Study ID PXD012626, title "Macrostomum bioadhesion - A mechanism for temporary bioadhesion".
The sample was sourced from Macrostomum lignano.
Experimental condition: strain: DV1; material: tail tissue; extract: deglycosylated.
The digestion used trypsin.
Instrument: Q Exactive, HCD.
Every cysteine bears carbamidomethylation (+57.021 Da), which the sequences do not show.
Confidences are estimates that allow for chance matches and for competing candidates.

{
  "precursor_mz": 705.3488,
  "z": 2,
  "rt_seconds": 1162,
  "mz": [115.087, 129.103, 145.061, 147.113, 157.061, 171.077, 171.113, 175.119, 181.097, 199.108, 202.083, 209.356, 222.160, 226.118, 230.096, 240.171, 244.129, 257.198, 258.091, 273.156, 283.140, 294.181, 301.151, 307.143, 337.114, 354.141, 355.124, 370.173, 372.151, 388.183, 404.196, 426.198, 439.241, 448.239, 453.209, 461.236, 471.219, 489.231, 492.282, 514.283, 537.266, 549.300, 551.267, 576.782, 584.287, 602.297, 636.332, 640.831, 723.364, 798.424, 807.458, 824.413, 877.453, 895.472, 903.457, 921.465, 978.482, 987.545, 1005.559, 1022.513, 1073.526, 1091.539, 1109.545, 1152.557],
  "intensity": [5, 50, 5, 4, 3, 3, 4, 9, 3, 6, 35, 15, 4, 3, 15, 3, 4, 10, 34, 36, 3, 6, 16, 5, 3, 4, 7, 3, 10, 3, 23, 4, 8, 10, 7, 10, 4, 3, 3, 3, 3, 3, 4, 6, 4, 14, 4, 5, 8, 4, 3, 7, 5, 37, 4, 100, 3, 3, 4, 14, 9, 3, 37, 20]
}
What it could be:
- SGGVSTPTSSTTATR (confidence 0.99)
Bonds covered: 10 of 14
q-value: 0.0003
Measured neutral mass: 1408.683 Da
Order not fixed by the main ion series: S1-G2, T11-T14
What each peak is:
mz,ion
921.465,y9
1109.545,y11
273.156,a4
202.083,b3
404.196,y8-NH3^2+
301.151,b4
1022.513,y10
461.236,y9^2+
175.119,y1
723.364,y7
824.413,y8
199.108,int TP
145.061,b2
471.219,b6-H2O
903.457,y9-H2O
636.332,y6
171.113,int TP-CO
244.129,int GVS
1091.539,y11-H2O
283.140,b4-H2O
388.183,b5
370.173,b5-H2O
489.231,b6
226.118,int GVS-H2O
549.300,y5
181.097,int TP-H2O
Probably co-isolated: KKPCPPVPTPCK/2 at m/z 704.88, with y1 147.113, b2 257.198, y2 307.143, b4 514.283, y5 602.297, y7 798.424, b7 807.458, y8 895.472, b9 1005.559, y10 1152.557